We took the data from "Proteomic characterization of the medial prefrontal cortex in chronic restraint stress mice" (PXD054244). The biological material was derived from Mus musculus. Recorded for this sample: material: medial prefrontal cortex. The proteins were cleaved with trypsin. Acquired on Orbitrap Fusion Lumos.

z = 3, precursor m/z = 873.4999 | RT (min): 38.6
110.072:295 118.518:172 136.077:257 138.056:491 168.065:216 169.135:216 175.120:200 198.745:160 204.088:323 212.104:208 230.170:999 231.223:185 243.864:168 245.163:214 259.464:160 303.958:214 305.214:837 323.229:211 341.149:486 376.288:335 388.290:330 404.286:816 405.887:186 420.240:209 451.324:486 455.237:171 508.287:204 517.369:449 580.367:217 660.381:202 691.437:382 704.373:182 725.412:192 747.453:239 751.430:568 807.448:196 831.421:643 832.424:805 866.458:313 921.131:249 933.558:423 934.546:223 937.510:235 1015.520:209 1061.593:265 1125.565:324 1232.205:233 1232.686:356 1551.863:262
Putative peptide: [+304.2071]-VISSIEQK[+304.2071]TSADGNEK[+304.2071]
Match confidence: confident, 99%
PTMs: a TMTpro tag on the N-terminus, a TMTpro tag on K8 and a TMTpro tag on K16; Elemental formula: C94[13C]21H195N23[15N]6O38; Calculated monoisotopic mass: 2617.4744 Da; Bonds covered: 10 of 15; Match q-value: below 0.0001; From protein: 14-3-3 protein gamma (Ywhag, P61982); Organism: Mus musculus; Order not shown by the fragments: I5-E6, Q7-K8, T9-S10, G13-N14
Peak assignments: 305.214 is intact tag | 376.288 is a1 | 404.286 is b1 | 451.324 is y1 | 517.369 is b2 | 580.367 is y2 | 691.437 is b4 | 747.453 is b8^2 | 751.430 is y4 | 866.458 is y5 | 933.558 is b6 | 934.546 is b12^2 | 937.510 is y6 | 1125.565 is y8